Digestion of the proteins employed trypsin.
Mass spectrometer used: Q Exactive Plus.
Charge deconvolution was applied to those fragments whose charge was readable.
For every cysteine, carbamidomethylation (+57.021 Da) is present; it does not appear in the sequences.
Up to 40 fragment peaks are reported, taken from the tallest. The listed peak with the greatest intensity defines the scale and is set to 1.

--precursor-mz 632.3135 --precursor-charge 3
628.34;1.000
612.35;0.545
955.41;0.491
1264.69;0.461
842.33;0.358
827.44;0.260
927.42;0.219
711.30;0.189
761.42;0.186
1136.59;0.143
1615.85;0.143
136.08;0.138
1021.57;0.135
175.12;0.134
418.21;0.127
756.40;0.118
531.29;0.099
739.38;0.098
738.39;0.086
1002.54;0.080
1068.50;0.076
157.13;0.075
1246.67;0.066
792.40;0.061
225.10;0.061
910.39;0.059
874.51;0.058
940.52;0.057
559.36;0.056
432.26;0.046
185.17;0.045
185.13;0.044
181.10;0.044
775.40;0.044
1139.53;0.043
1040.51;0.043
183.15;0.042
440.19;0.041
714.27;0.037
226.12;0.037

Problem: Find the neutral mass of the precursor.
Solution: 1893.919 Da = 3 × (m/z − 1.00728).

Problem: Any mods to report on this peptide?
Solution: No modifications to list.

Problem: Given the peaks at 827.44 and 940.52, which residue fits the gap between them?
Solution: The gap comes to 113.08. The residue that fits is leucine or isoleucine (L/I), residue mass 113.08.

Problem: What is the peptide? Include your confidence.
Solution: MCIHGDQILAQPLGADR
Confidence: 99%

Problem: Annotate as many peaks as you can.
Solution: y1 175.12, y3++ 181.10, y4 418.21, y5 531.29, y6 628.34, y7 756.40, y8 827.44, y9 940.52, b6 714.27, b7 842.33, b8 955.41, b9 1068.50, b10 1139.53, b13++ 739.38, y7-H2O 738.39, a8 927.42, a9 1040.51, int(LA-CO) 157.13, int(LA) 185.13, int(QP) 226.12

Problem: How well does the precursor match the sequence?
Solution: Computed m/z 632.3136, giving -0.1 ppm error.

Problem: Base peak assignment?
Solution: mz=628.34; ion=y6; description=the last 6 residues (PLGADR), charge 1+

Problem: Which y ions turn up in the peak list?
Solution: y1, y3, y4, y5, y6, y7, y8 and y9.